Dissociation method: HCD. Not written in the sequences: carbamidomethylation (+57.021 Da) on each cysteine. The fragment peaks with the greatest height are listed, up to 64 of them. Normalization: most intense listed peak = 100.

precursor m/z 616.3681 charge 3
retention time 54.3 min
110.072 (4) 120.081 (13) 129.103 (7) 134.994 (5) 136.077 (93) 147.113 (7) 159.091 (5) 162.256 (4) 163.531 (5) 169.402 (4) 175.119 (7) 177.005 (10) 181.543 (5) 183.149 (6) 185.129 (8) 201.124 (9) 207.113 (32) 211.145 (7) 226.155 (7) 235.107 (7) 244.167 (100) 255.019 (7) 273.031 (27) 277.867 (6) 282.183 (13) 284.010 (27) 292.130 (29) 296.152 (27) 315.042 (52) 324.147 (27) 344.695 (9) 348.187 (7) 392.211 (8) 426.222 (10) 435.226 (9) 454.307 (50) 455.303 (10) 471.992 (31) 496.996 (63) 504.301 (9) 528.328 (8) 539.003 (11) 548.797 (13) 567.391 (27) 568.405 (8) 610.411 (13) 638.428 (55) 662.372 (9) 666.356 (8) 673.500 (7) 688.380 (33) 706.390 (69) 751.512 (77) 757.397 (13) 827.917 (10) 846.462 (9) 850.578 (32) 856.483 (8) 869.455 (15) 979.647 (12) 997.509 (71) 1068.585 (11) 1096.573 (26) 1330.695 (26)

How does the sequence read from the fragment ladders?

A neutral mass of 1846.082 Da follows from the precursor at m/z 616.3681 with charge 3+.

y ladder (C-terminus first), start = water + proton (19.018):
y1 147.113: +128.095 = K
y2 244.167: +97.054 = P
y4 454.307: +210.140 = possibly L/I + P (order not shown)
y5 567.391: +113.084 = L/I
y6 638.428: +71.037 = A
y7 751.512: +113.084 = L/I
y8 850.578: +99.066 = V
From the final y ion to the full peptide (MH+): 996.51 = a gap, left open

Starting from a proton (1.007), the b series reads from the N-terminus:
b ion 504.301: +503.294 = a gap, left open
b ion 706.390: +202.089 = possibly A + M, or T + T (order not shown)
b ion 869.455: +163.065 = Y
b ion 997.509: +128.054 = Q
b ion 1096.573: +99.064 = V

Together the steps give [gap 503.294][gap 202.089]YQVLAL[gap 210.140]PK, with each open stretch written as its mass. Read L as L or I.

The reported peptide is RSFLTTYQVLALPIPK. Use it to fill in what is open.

- RSFL: calculated 503.286, observed 503.294
- TT: calculated 202.095, observed 202.089
- PI: calculated 210.137, observed 210.140
The whole peptide comes to 1846.072 Da, against 1846.082 measured.

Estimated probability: 99%
Assigned peaks:
120.08,immonium F
129.10,y1-H2O
136.08,immonium Y
147.11,y1
183.15,int LP-CO
185.13,int LA
207.11,int SF-CO
211.15,int LP
226.16,y2-H2O
235.11,int SF
244.17,y2
282.18,int ALP
292.13,int YQ
344.70,b6-H2O²⁺
426.22,b7-H2O²⁺
435.23,b7²⁺
454.31,y4
504.30,b4
548.80,b9²⁺
567.39,y5
638.43,y6
688.38,b6-H2O
706.39,b6
751.51,y7
850.58,y8
869.46,b7
997.51,b8
1068.59,a9
1096.57,b9